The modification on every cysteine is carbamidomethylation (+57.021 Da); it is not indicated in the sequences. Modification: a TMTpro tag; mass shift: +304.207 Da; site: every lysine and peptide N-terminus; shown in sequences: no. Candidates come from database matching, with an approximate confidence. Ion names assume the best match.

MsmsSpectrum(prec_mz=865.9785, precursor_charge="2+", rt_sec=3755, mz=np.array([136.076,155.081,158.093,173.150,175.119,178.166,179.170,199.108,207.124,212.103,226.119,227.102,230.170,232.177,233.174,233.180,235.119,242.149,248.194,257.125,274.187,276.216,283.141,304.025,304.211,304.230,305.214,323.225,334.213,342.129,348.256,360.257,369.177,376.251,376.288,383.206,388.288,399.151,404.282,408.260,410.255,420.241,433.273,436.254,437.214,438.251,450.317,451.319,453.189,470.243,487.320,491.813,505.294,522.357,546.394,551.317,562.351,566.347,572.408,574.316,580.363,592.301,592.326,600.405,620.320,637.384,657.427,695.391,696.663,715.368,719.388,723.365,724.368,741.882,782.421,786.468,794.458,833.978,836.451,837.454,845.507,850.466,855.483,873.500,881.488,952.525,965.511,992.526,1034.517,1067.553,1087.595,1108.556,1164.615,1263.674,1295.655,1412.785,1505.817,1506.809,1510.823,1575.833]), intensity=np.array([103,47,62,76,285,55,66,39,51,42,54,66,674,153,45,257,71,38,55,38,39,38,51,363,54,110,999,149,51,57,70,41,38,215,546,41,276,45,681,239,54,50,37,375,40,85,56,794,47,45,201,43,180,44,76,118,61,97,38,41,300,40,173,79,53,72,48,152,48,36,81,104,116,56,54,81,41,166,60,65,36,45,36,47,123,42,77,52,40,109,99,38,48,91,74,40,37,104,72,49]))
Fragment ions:
y1 +K: 451.319
y2 +E: 580.363
y3 +D: 695.391
y4 +V: 794.458
y5 +S: 881.488
y7 +GE: 1067.553
b1 +V: 404.282
b2 +M(ox): 551.317
b5 +IGE: 850.466
y2-H2O: 562.351
y6-H2O: 992.526
y9-CH4SO: 1263.674
b2-CH4SO: 487.320
b3-CH4SO: 600.405
b4-CH4SO: 657.427
b5-CH4SO: 786.468
b6-CH4SO: 873.500
b8-CH4SO: 1087.595
a1: 376.288
precursor-CH4SO++: 833.978
tag ion: 305.214
Proposed peptides:
- VM(ox)IGESVDEK: 99%
Matched intensity: 40%
Bonds covered: 8 of 9
Source protein: Carbamoyl-phosphate synthase [ammonia], mitochondrial (Cps1, P07756)
Residues: 1282-1291
Precursor neutral mass: 1729.942 Da
Order not shown by the fragments: G4-E5

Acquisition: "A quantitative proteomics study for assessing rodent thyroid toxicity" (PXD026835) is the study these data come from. Organism of origin: Rattus norvegicus. Tissue lysed in RIPA buffer with inhibitors; SP3 digestion with trypsin; TMTpro 16-plex labelling; two fractions; nano-LC (UltiMate 3000, NanoMate ESI) on Q Exactive HF, top-15 data-dependent acquisition. Experimental condition: strain: Wistar (RjHan:WI), male; material: liver; fraction: 2. Proteins were cut into peptides with trypsin. Fragmentation by HCD; spectra measured on Q Exactive HF.